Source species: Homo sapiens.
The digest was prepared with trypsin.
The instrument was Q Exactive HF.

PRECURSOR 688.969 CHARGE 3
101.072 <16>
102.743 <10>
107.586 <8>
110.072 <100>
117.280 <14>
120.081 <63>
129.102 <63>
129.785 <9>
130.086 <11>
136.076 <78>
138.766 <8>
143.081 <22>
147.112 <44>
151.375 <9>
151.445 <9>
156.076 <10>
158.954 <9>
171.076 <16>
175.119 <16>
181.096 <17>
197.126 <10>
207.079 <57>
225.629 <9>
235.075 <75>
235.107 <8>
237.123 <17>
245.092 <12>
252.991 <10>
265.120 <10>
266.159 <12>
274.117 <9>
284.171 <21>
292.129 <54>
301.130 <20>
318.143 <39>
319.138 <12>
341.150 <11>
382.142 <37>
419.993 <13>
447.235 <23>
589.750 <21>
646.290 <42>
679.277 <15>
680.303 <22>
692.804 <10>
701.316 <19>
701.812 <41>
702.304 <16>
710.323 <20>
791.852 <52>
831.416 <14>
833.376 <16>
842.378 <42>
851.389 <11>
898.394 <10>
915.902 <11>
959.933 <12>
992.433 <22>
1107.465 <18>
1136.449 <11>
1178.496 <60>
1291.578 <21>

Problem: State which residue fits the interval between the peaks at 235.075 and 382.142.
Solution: Subtraction gives 147.067, which matches the residue mass of phenylalanine (F) (147.068).

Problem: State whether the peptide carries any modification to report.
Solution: Yes, specifically oxidation on M1 and carbamidomethylation on C10.

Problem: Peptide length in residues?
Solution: It has 16 residues.

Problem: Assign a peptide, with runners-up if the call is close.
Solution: M(ox)SFTYQIADC(cam)NRDYHK
Match confidence: very strong, 99%

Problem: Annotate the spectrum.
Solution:
mz,ion
110.072,H immonium
136.076,Y immonium
235.075,b2
120.081,F immonium
129.102,y1-H2O
1178.496,y9
207.079,a2
292.129,int. YQ
791.852,y12++
147.112,y1
646.290,y10++
842.378,y13++
701.812,y11-NH3++
318.143,b3-CH4SO
382.142,b3
447.235,y3
992.433,y7
589.750,y9++
1291.578,y10
284.171,y2
710.323,y11++
301.130,int. YH
701.316,y11-H2O++
1107.465,y8
237.123,int. TY-CO
833.376,y13-H2O++
171.076,b2-CH4SO
101.072,Q immonium
266.159,y2-H2O
130.086,y1-NH3
915.902,y14++
265.120,int. TY
235.107,int. SF

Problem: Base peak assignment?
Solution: Identity of m/z 110.072: H immonium - the immonium ion of histidine.

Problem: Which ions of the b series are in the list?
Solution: b2 and b3.

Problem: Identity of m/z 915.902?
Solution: m/z: 915.902 | Ion: y14++ | Description: the last 14 residues (FTYQIADCNRDYHK), charge 2+